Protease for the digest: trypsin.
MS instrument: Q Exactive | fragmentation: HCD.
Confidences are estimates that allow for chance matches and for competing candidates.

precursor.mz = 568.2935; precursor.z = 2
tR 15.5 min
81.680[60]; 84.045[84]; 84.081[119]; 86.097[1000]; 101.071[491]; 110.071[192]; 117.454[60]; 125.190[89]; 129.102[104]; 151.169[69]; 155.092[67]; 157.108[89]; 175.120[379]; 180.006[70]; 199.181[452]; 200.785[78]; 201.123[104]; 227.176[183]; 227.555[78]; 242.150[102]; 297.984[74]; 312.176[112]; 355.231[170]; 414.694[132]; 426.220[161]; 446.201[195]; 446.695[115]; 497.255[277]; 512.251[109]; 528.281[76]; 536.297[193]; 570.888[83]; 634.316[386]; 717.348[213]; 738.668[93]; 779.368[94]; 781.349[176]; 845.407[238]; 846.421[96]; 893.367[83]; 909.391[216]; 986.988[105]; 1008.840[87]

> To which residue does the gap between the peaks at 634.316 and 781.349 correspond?
Taking the difference yields 147.033, in agreement with methionine (M) with oxidation, residue mass 147.035.

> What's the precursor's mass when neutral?
The calculation (m/z − 1.00728) × 2 returns 1134.572 Da.

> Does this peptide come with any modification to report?
Yes, this peptide has oxidation on M4.

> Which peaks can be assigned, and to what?
m/z 84.045: immonium Q-17
m/z 86.097: immonium L/I
m/z 101.071: immonium Q
m/z 110.071: immonium H
m/z 157.108: y1-18
m/z 175.120: y1
m/z 199.181: a2
m/z 227.176: b2
m/z 242.150: internal LQ
m/z 312.176: y2
m/z 355.231: b3
m/z 426.220: y3
m/z 446.695: y7-17^2
m/z 497.255: y4
m/z 634.316: y5
m/z 717.348: y6-64
m/z 781.349: y6
m/z 845.407: y7-64

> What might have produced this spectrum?
  ILQM(ox)HANHR [0.99]

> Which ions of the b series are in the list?
b2 and b3.

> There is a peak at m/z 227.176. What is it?
At m/z 227.176: b2, corresponding to the first 2 residues (IL), charge 1+.

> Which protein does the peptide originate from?
Elongation factor G (fusA, E6MHN5, Pseudoramibacter alactolyticus), residues 354 to 362.